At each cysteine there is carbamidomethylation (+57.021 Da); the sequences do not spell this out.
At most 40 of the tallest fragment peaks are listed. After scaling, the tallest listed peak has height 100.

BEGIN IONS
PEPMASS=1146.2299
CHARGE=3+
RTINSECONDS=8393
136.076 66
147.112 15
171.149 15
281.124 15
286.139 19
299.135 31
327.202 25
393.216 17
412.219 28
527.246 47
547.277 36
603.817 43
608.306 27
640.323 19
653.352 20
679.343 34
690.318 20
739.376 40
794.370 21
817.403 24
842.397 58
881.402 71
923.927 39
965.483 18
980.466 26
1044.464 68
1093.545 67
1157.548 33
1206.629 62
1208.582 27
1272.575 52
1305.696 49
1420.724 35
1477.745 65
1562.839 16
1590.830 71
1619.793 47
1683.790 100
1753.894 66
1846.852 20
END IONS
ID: VVQLLCHDQLVDGIYPSNLDLYSDASQM[Oxidation]VK (99%)
PTMs: oxidation on M28
Chemical formula: C150H238N38O50S2
Error: -0.3 ppm
Explained intensity: 97%
Bonds covered: 18 of 29
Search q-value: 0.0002
Observed mass: 3435.668 Da
Stretches of unproven order: V1-Q3, L4-D8, P16-L19, S26-Q27, M28-V29
Fragment assignments: 136.076 immonium Y | 147.112 y1 | 171.149 a2 | 281.124 internal PSN-H2O | 286.139 internal DGI | 299.135 internal PSN | 327.202 b3 | 393.216 y3 | 412.219 internal PSNL | 527.246 internal PSNLD | 547.277 b9^2 | 603.817 b10^2 | 608.306 y5 | 653.352 b11^2 | 679.343 y6 | 739.376 b13^2 | 794.370 y7 | 817.403 y8-CH4SO | 842.397 y15^2 | 881.402 y8 | 923.927 y16^2 | 965.483 b8 | 980.466 y17^2 | 1044.464 y9 | 1093.545 b9 | 1157.548 y10 | 1206.629 b10 | 1208.582 y11-CH4SO | 1272.575 y11 | 1305.696 b11 | 1420.724 b12 | 1477.745 b13 | 1562.839 a14 | 1590.830 b14 | 1619.793 y15-CH4SO | 1683.790 y15 | 1753.894 b15 | 1846.852 y16

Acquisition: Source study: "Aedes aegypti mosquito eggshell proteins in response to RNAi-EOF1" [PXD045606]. Species sampled: Aedes aegypti aegypti. Conditions of this sample: material: eggshell from mature ovarian follicles; extract: 6 M guanidine hydrochloride extraction, gel band; time: 4 days after blood meal. enzyme=trypsin. Instrument used: Q Exactive Plus.